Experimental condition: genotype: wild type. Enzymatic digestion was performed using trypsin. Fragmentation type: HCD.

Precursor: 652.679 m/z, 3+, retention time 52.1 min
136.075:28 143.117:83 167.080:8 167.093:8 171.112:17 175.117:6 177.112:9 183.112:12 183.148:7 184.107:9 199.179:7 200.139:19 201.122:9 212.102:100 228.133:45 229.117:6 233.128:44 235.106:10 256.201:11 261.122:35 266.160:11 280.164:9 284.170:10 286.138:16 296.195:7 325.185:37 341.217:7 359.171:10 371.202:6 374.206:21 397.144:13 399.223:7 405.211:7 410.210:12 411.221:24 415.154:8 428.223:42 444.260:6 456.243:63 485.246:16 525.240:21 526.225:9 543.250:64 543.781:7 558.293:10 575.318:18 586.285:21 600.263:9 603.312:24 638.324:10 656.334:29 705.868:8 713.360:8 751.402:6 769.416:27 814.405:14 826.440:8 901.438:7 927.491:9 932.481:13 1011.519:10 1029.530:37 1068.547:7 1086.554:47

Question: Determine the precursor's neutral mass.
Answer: 1955.015 Da, calculated as (m/z − 1.00728) × 3.

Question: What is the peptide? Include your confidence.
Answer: (+57.02)-LGLDFPNLPYLIDGSHK - 90%

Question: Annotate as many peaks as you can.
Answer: 284.17: y(2); 371.20: y(3); 428.22: y(4); 543.25: y(5); 656.33: y(6); 769.42: y(7); 932.48: y(8); 1029.53: y(9); 171.11: b(1); 228.13: b(2); 341.22: b(3); 456.24: b(4); 603.31: b(5); 814.41: b(7); 927.49: b(8); 266.16: y(2)-H2O; 410.21: y(4)-H2O; 525.24: y(5)-H2O; 526.23: y(5)-NH3; 638.32: y(6)-H2O; 751.40: y(7)-H2O; 1011.52: y(9)-H2O; 143.12: a(1); 200.14: a(2); 575.32: a(5); 184.11: int PN-CO; 201.12: int LD-CO; 212.10: int PN; 229.12: int LD; 233.13: int PY-CO; 261.12: int PY; 286.14: int GLD; 325.19: int PNL; 359.17: int FPN; 374.21: int LPY; 397.14: int DGSH; 399.22: int LIDG; 136.08: immonium Y

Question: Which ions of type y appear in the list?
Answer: y2, y3, y4, y5, y6, y7, y8 and y9.

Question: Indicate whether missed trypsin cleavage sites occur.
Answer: No.

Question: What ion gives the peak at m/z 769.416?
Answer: The ion y(7) gives the peak at m/z 769.416; it corresponds to the last 7 residues (LIDGSHK), charge 1+.

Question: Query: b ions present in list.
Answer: b1, b2, b3, b4, b5, b7 and b8.